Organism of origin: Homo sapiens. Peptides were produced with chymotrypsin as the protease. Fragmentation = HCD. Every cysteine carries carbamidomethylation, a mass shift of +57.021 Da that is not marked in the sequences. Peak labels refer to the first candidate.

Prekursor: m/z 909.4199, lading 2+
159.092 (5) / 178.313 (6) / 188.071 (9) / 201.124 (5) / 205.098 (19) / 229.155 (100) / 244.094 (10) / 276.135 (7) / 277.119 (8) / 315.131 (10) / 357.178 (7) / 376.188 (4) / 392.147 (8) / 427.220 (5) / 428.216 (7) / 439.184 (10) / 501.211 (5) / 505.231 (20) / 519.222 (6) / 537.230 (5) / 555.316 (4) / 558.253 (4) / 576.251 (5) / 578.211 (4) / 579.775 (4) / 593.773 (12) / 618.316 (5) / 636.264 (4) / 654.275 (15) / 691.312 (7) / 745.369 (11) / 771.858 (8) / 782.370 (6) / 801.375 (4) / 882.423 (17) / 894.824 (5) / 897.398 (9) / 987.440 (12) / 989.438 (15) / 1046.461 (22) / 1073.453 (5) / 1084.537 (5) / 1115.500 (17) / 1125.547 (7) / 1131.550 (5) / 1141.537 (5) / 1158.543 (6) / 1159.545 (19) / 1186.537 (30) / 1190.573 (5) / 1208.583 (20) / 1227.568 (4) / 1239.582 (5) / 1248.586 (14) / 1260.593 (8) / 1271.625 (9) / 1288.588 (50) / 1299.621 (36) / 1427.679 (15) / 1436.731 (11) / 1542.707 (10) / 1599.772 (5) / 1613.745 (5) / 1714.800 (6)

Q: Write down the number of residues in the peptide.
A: Residues: 16.

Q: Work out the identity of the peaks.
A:
- imm. W, 159.092
- b2, 201.124
- y1, 205.098
- y2, 276.135
- internal-GEQ, 315.131
- internal-LQD, 357.178
- internal-ALQD, 428.216
- y4-H2O, 501.211
- y4, 519.222
- b10++, 558.253
- b11++, 593.773
- b14++, 771.858
- b7, 801.375
- b9, 987.440
- b10, 1115.500
- a11, 1158.543
- b11, 1186.537
- a12, 1271.625
- b12, 1299.621
- b13, 1427.679
- b14, 1542.707
- b15, 1613.745

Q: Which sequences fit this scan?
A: ISDAEERGEQALQDAW (confidence 0.99)

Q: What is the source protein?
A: Keratin, type II cytoskeletal 1b (KRT77, Q7Z794), residues 410 to 425.

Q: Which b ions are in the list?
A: b2, b7, b9, b10, b11, b12, b13, b14 and b15.

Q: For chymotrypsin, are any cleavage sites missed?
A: Missed sites: 1, after L12.